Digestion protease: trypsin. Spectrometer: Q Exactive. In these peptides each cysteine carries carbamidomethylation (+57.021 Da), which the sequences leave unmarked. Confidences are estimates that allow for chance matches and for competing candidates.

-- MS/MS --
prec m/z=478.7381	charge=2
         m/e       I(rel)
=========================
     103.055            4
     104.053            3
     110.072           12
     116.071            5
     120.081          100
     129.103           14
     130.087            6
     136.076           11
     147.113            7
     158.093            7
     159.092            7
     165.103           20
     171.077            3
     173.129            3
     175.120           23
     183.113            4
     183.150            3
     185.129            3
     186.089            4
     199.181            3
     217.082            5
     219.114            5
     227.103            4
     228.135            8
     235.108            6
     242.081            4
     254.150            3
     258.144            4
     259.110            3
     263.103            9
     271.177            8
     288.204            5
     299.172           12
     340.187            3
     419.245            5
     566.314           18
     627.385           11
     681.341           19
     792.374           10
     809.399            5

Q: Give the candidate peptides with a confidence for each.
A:
#1 FQDFMLR (0.99)

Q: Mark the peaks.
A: {"immonium M": 104.053, "immonium F": 120.081, "y1-NH3": 158.093, "y1": 175.120, "internal DF-CO": 235.108, "b2-NH3": 259.110, "internal DF": 263.103, "y2-NH3": 271.177, "y2": 288.204, "y3": 419.245, "y4": 566.314, "y5": 681.341, "y6-NH3": 792.374, "y6": 809.399}

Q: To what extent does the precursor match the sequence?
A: Error +3.2 ppm vs. calculated m/z 478.7366.

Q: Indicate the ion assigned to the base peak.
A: The peak at m/z 120.081 is the ion immonium F, which here means the immonium ion of phenylalanine.